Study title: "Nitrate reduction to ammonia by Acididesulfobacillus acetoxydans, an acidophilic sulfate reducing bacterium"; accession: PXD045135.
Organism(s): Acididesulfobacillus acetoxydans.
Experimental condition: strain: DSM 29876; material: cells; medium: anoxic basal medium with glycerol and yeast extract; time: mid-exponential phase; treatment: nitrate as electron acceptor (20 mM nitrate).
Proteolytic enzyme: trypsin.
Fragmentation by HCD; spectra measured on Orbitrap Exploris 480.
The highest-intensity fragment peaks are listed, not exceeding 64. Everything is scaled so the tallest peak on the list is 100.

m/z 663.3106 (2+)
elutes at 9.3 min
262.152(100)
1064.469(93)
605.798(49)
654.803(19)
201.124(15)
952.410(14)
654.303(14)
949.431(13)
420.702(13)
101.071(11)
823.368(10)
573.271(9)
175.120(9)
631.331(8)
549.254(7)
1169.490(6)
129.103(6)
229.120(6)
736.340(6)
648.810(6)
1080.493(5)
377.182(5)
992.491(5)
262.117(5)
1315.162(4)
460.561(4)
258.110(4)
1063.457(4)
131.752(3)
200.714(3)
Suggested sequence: DLQESYGRDSR (secure, 99%)
Modifications: none | Precursor mass error: +4.4 ppm | Intensity explained: 84% | Backbone bonds with an ion: 6 of 10 | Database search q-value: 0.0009 | Protein's organism: Acididesulfobacillus acetoxydans | Precursor neutral mass: 1324.607 Da
Identified fragments:
262.152(100) [y2]
1064.469(93) [b9]
605.798(49) [y10++]
654.803(19) [precursor-NH3++]
201.124(15) [a2]
952.410(14) [y8-NH3]
654.303(14) [precursor-H2O++]
949.431(13) [?]
420.702(13) [y7++]
101.071(11) [Q immonium]
823.368(10) [y7-NH3]
573.271(9) [y5-NH3]
175.120(9) [y1]
631.331(8) [?]
549.254(7) [y9++]
1169.490(6) [?]
129.103(6) [?]
229.120(6) [b2]
736.340(6) [y6-NH3]
648.810(6) [?]
1080.493(5) [?]
377.182(5) [y3]
992.491(5) [?]
262.117(5) [?]
1315.162(4) [?]
460.561(4) [?]
258.110(4) [internal QE]
1063.457(4) [?]
131.752(3) [?]
200.714(3) [?]